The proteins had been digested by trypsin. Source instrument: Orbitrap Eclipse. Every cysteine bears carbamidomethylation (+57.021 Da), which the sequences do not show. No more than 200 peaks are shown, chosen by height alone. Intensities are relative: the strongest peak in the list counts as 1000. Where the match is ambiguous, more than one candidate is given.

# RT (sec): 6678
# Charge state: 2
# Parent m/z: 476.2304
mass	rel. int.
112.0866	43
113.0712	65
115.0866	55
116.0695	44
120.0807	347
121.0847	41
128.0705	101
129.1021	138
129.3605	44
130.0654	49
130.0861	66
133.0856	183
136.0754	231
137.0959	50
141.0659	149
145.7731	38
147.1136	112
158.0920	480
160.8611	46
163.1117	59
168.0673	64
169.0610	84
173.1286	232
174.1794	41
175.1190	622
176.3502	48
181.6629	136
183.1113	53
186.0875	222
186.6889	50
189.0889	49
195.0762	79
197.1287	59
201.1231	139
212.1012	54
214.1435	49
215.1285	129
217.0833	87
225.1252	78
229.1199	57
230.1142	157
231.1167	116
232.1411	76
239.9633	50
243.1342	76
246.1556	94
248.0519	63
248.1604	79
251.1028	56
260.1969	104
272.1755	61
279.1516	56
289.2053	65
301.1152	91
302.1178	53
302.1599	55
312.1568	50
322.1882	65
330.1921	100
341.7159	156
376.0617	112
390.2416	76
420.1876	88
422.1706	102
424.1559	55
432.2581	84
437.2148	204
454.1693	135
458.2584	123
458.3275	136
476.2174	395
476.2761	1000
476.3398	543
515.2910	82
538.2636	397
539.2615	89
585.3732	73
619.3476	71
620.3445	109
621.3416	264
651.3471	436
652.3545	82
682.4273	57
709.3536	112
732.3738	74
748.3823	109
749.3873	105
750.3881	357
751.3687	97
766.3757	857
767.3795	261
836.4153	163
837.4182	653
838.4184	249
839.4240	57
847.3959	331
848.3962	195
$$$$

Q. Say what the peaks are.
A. 766.3757 y6 | 837.4182 y7 | 175.1190 y1 | 158.0920 a2 | 651.3471 y5 | 538.2636 y4 | 120.0807 F immonium | 767.3795 y6 13C | 838.4184 y7 13C | 186.0875 b2 | 437.2148 y3 | 301.1152 b3 | 420.1876 y3-NH3 | 169.0610 b2-NH3 | 652.3545 y5 13C | 839.4240 y7 13C2 | 112.0866 R-NH3 immonium | 121.0847 F immonium 13C

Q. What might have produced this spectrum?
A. NADLTFDR
Posterior probability: 99%

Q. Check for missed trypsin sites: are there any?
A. The peptide contains none.